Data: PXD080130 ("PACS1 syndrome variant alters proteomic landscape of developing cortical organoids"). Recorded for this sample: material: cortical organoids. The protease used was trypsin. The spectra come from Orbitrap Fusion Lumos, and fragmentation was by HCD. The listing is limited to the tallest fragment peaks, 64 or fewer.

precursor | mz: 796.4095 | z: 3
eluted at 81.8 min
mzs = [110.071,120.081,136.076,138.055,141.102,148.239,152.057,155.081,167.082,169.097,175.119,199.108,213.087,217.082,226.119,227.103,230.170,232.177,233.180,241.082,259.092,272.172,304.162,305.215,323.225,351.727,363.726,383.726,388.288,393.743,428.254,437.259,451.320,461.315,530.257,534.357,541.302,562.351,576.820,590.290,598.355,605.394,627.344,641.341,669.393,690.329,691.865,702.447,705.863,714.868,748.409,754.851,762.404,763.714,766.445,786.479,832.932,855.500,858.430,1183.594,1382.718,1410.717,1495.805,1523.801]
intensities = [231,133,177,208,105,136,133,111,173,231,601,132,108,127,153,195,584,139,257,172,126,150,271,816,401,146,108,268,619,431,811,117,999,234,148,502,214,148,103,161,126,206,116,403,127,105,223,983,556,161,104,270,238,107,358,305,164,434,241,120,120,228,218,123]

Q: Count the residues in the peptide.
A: 15 residues in total.

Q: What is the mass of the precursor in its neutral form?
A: Subtract 1.00728 from the m/z and multiply the result by 3: 2386.207 Da.

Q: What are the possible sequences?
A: [TMTpro]-RPLDS[Phospho]PEAEELPAM[Oxidation]K[TMTpro]
Reliability: very strong

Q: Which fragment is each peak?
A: 451.320 y1 +K[TMTpro]; 598.355 y2 +M[Oxidation]; 669.393 y3 +A; 766.445 y4 +P; 383.726 y4++; 461.315 b1 +[TMTpro]-R; 786.479 b4 +PLD; 393.743 b4++; 590.290 b7++ +S[Phospho]PE; 690.329 b9++ +AE; 754.851 b10++ +E; 534.357 y2-CH4SO; 605.394 y3-CH4SO; 702.447 y4-CH4SO; 351.727 y4-CH4SO++; 855.500 b5-H3PO4; 428.254 b5-H3PO4++; 541.302 b7-H3PO4++; 576.820 b8-H3PO4++; 641.341 b9-H3PO4++; 1410.717 b10-H3PO4; 705.863 b10-H3PO4++; 1523.801 b11-H3PO4; 762.404 b11-H3PO4++; 305.215 whole tag

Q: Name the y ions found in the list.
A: y1, y2, y3 and y4.

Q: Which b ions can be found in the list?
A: b1, b4, b7, b9 and b10.

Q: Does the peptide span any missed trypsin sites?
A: None present.

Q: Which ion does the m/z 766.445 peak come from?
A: The peak at m/z 766.445 is assigned to y4, which represents the last 4 residues (PAMK), charge 1+.